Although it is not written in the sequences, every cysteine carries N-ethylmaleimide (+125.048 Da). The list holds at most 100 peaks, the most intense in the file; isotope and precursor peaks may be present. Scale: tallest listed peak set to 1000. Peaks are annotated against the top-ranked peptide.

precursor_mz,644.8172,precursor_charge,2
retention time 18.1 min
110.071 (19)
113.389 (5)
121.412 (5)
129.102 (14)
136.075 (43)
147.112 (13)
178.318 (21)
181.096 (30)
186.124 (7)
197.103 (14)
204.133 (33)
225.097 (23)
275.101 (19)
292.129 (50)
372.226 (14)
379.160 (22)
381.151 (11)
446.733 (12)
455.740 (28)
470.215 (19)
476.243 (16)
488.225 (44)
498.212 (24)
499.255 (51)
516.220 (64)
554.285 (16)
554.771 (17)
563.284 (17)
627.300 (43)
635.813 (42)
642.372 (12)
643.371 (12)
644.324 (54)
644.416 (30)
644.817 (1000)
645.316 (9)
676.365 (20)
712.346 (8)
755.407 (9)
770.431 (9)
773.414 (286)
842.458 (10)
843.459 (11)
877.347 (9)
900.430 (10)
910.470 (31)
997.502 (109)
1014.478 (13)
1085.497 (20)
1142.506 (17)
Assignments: parent 2+ = 644.817; y9 = 773.414; y11 = 997.502; b4 = 516.220; y11 2+ = 499.255; b2 = 292.129; a4 = 488.225; imm Y = 136.075; parent-H2O 2+ = 635.813; y2 = 204.133; y10 = 910.470; y10 2+ = 455.740; b4-H2O = 498.212; int SH = 225.097; b3 = 379.160; b11 = 1085.497; y8 = 676.365; b9-H2O 2+ = 470.215; imm H = 110.071; b2-NH3 = 275.101; y12 2+ = 563.284; y12-NH3 2+ = 554.771; y12-H2O 2+ = 554.285; y6 = 476.243; y1-H2O = 129.102; int SH-CO = 197.103; y1 = 147.112; y10-H2O 2+ = 446.733; parent 2+ M+1 = 645.316; y9-H2O = 755.407; y2-H2O = 186.124
Putative IDs:
#1 YQSHPSLSGGAGK - 99%
PTMs: none
Matched intensity: 87%
Bond coverage: 8 of 12
Cleavage: one end was not made by the enzyme
Order not shown by the fragments: S6-L7, S8-A11

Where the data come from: Organisms in this study: Yarrowia lipolytica and Rhodotorula toruloides. Sample conditions: strain: IFO0880; material: cells; method: label-free data-dependent acquisition, Orbitrap Fusion Lumos. Proteins were proteolysed with trypsin. Method used for fragmentation: HCD.